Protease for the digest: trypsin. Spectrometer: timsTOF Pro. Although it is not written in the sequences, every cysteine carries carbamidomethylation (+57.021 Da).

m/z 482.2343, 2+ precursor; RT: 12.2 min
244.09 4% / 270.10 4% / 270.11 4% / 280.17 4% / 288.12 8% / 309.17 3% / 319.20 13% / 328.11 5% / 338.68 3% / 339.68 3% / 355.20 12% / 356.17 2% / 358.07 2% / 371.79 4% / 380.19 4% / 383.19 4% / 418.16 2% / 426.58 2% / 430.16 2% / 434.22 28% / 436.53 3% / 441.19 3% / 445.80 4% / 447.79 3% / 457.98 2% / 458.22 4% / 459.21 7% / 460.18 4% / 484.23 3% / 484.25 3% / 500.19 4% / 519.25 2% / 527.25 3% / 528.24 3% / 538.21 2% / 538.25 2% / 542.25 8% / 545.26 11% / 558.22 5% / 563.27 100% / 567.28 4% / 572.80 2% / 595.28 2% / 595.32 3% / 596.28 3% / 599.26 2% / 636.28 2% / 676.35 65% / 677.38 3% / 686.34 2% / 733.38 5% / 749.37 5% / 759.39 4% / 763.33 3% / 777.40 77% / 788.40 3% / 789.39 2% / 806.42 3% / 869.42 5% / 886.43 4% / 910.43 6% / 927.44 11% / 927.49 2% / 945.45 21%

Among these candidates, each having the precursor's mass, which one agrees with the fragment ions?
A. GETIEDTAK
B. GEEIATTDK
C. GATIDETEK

A = GETIEDTAK. Per candidate, the matched b and y ions number 7 for A, 1 for B and 1 for C.

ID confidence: 99%
Annotation:
319.20 y_3
434.22 y_4
563.27 y_5
676.35 y_6
338.68 y_6²⁺
777.40 y_7
288.12 b_3
545.26 y_5-H2O
759.39 y_7-H2O
380.19 y_7-H2O²⁺
270.11 b_3-H2O
383.19 b_4-H2O
459.21 int(TIED)